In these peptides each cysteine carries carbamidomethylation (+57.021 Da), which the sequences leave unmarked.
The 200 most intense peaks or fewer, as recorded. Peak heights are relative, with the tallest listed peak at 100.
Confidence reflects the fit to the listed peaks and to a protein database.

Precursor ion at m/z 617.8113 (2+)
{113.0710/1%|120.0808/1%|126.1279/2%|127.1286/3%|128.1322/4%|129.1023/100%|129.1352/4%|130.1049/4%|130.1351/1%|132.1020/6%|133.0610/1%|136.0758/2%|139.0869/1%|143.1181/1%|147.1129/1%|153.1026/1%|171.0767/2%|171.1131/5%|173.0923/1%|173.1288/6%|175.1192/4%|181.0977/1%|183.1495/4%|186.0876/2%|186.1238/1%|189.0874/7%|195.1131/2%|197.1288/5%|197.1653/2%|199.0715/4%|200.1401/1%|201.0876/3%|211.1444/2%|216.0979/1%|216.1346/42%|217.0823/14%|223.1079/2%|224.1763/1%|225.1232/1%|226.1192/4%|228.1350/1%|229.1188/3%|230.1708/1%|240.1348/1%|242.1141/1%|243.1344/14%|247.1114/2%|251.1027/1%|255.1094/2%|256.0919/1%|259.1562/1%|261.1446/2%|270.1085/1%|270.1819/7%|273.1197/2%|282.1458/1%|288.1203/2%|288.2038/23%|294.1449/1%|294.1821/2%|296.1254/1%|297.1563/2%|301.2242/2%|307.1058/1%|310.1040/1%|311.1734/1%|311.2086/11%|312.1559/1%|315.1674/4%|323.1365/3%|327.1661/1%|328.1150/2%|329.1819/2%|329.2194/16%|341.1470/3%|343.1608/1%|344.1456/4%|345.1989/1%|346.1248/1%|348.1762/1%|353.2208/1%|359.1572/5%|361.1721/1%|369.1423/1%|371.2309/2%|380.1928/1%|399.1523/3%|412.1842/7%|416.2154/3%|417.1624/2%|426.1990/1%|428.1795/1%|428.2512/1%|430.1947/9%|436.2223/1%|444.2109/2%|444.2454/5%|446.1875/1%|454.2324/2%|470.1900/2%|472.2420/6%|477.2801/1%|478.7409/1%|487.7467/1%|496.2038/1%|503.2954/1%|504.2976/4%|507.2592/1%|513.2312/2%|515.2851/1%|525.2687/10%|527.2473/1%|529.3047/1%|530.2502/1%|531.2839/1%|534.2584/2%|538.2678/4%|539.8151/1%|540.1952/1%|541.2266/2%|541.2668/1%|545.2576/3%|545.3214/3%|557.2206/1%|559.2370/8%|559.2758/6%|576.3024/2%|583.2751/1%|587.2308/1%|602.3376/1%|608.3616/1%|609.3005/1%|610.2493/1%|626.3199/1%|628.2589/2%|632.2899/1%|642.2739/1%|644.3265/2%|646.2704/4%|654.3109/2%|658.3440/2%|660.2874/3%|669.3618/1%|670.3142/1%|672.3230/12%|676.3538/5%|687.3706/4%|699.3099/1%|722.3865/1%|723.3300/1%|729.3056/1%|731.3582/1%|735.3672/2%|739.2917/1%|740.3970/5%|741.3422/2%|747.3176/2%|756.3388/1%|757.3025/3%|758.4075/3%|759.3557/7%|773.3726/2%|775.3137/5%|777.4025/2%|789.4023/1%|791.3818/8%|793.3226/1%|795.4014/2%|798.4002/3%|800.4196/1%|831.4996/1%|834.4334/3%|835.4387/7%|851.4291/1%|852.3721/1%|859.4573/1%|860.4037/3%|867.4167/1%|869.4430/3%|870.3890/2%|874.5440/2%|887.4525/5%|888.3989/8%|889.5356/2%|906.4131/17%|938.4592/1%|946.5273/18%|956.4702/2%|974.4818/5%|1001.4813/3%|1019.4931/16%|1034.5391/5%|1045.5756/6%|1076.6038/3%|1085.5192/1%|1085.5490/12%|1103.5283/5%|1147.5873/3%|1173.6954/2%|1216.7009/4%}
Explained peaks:
* 132.1020 = y1 +L
* 261.1446 = y2 +E
* 348.1762 = y3 +S
* 676.3538 = y6 +KAE
* 791.3818 = y7 +D
* 906.4131 = y8 +D
* 1019.4931 = y9 +I
* 1147.5873 = y10 +K
* 216.1346 = b2 +SK
* 329.2194 = b3 +I
* 444.2454 = b4 +D
* 559.2758 = b5 +D
* 687.3706 = b6 +K
* 758.4075 = b7 +A
* 887.4525 = b8 +E
* 974.4818 = b9 +S
* 487.7467 = b9^2
* 1103.5283 = b10 +E
* 243.1344 = y2-18
* 530.2502 = y5-18
* 658.3440 = y6-18
* 773.3726 = y7-18
* 888.3989 = y8-18
* 1001.4813 = y9-18
* 311.2086 = b3-18
* 541.2668 = b5-18
* 669.3618 = b6-18
* 740.3970 = b7-18
* 869.4430 = b8-18
* 956.4702 = b9-18
* 478.7409 = b9-18^2
* 1085.5192 = b10-18
* 301.2242 = a3
* 859.4573 = a8
* 609.3005 = parent-17^2
* 270.1085 = int. AES-18
* 288.1203 = int. AES
* 311.1734 = int. KAE-18
* 315.1674 = int. DKA
* 328.1150 = int. ESE-18
* 329.1819 = int. KAE
* 344.1456 = int. IDD
* 346.1248 = int. ESE
* 359.1572 = int. DDK
* 416.2154 = int. KAES
* 417.1624 = int. AESE
* 430.1947 = int. DDKA
* 444.2109 = int. DKAE
* 472.2420 = int. KIDD
First choice: SKIDDKAESEL
Confidence in the match: secure
Other contenders: n/a
Calculated mass: 1233.6089 Da
Precursor error: -0.7 ppm
Bond coverage: 10 of 10
Order not fixed by the main ion series: none

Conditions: The sample was sourced from Caenorhabditis elegans. The sample: strain: syp-4::ha(ie29); gfp::cosa-1(meIs8); genotype: HA-tagged SYP-4, GFP-tagged COSA-1; material: meiotic nuclei from germline; time: young adult (48 hours after L1); medium: peptone-enriched nematode growth medium with E. coli OP50; treatment: bait: anti-HA antibody (SYP-4::HA); extract: anti-HA immunoprecipitation, in-gel digestion. The protease here was chymotrypsin.